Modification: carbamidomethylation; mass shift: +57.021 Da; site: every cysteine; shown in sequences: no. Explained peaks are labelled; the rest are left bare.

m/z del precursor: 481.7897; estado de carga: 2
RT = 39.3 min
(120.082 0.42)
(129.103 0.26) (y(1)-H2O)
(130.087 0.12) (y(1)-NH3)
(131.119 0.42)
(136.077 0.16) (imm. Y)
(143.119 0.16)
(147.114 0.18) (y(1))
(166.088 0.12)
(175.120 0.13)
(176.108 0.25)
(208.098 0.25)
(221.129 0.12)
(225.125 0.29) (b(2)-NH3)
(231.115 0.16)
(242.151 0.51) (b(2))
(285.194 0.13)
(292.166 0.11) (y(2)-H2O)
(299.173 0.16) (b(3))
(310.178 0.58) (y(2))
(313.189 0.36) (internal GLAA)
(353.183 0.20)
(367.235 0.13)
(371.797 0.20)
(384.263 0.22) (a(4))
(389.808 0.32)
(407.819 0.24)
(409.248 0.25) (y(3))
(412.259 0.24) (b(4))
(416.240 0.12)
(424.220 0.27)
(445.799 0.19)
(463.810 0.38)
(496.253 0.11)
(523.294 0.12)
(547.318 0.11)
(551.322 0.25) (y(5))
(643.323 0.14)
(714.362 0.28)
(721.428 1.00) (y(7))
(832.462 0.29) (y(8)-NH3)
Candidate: IQGLAAVYK (confidence 0.99)
Mods: none | Calculated monoisotopic mass: 961.5597 Da | Precursor mass error: +5.4 ppm

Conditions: The sample derives from Homo sapiens. The digest was prepared with trypsin. Ion dissociation was performed by HCD.